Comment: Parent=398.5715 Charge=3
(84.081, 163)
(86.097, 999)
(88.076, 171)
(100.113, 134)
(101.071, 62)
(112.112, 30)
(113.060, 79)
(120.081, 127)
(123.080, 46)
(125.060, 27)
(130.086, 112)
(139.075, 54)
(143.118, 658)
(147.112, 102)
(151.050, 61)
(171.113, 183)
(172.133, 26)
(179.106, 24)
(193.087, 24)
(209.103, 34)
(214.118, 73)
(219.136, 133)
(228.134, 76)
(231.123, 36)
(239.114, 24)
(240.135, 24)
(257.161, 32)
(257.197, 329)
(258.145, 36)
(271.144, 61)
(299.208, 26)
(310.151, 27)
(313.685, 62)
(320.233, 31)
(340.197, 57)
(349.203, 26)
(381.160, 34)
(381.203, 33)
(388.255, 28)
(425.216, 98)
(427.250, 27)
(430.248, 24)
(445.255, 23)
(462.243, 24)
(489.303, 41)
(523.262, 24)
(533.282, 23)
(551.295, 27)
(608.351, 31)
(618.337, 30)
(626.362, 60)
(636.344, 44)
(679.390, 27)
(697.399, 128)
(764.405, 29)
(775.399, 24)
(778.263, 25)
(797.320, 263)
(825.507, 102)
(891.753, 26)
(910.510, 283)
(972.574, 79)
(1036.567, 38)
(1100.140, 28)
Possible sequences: {"GLLGGVAHTLQK": 0.99}
Mods: none; Chemical formula: C53H92N16O15; Calculated mass: 1192.6928 Da; Intensity explained: 58%; Backbone bonds with an ion: 8 of 11; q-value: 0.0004; Source protein: Perilipin-1 (PLIN1, O60240); Protein positions: 330-341; Protein's organism: Homo sapiens; Measured neutral mass: 1192.693 Da; Residues the ladder does not order: G1-L2, G5-V6, L10-Q11
Fragment assignments: [(84.081, "immonium K-NH3"), (86.097, "immonium L/I"), (101.071, "immonium Q"), (130.086, "y1-NH3"), (143.118, "a2"), (147.112, "y1"), (171.113, "b2"), (209.103, "internal-AH"), (214.118, "internal-GGV"), (228.134, "internal-LGG"), (239.114, "internal-HT"), (257.161, "y2-H2O"), (258.145, "y2-NH3"), (310.151, "internal-AHT"), (313.685, "y5^2"), (340.197, "y6-H2O^2"), (349.203, "y6^2"), (388.255, "y3"), (427.250, "y8^2"), (489.303, "y4"), (608.351, "y5-H2O"), (626.362, "y5"), (679.390, "y6-H2O"), (697.399, "y6"), (910.510, "y9")]

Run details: The sample under study is from Homo sapiens. Tumor homogenized in CHAPS lysis buffer; MHC class I peptides immunoprecipitated with W6/32 antibody beads, dried; nano-LC C18 56-min gradient on Q Exactive HF, data-dependent top-20 MS/MS. The sample: material: ovarian tumor tissue; clinical group: high-grade serous ovarian carcinoma; extract: MHC class I immunoprecipitated peptides (W6/32). Undigested sample; no protease applied. Recorded on Q Exactive HF.